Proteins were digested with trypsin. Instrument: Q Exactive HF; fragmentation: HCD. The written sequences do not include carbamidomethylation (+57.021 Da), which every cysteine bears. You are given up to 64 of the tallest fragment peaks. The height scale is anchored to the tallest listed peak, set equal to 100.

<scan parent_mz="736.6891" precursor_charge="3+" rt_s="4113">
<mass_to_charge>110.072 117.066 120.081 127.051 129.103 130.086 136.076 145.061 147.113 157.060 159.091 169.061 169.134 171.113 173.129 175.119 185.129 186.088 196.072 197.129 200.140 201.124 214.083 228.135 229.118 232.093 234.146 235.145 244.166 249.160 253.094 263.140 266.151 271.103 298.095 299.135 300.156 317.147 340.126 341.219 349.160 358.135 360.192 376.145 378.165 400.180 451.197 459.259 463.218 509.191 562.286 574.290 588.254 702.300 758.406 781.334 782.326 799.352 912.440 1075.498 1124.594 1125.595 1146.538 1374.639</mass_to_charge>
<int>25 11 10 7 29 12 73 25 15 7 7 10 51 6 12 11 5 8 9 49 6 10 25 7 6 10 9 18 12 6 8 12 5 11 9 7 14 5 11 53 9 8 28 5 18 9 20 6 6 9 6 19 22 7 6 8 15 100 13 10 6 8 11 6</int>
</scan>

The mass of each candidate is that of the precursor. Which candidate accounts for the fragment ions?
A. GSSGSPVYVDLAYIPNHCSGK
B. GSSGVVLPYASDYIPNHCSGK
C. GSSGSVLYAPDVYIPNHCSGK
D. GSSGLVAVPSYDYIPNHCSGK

The peptide is GSSGSPVYVDLAYIPNHCSGK (A). Count the b and y ions that match: 13 for A, 10 for B, 11 for C and 10 for D.

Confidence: secure, 99%
Explained peaks: 147.113 = y1; 451.197 = y4; 588.254 = y5; 702.300 = y6; 799.352 = y7; 400.180 = y7^2; 912.440 = y8; 1075.498 = y9; 1146.538 = y10; 1374.639 = y12; 145.061 = b2; 232.093 = b3; 376.145 = b5; 129.103 = y1-H2O; 130.086 = y1-NH3; 781.334 = y7-H2O; 782.326 = y7-NH3; 127.051 = b2-H2O; 214.083 = b3-H2O; 271.103 = b4-H2O; 358.135 = b5-H2O; 117.066 = a2; 169.134 = internal-PV-CO; 185.129 = internal-LA; 197.129 = internal-PV; 201.124 = internal-DL-CO; 229.118 = internal-DL; 235.145 = internal-VY-CO; 263.140 = internal-VY; 298.095 = internal-HC; 300.156 = internal-DLA; 349.160 = internal-PNH; 360.192 = internal-PVY; 378.165 = internal-YVD; 459.259 = internal-PVYV; 463.218 = internal-DLAY; 509.191 = internal-PNHC; 574.290 = internal-PVYVD; 110.072 = imm H; 136.076 = imm Y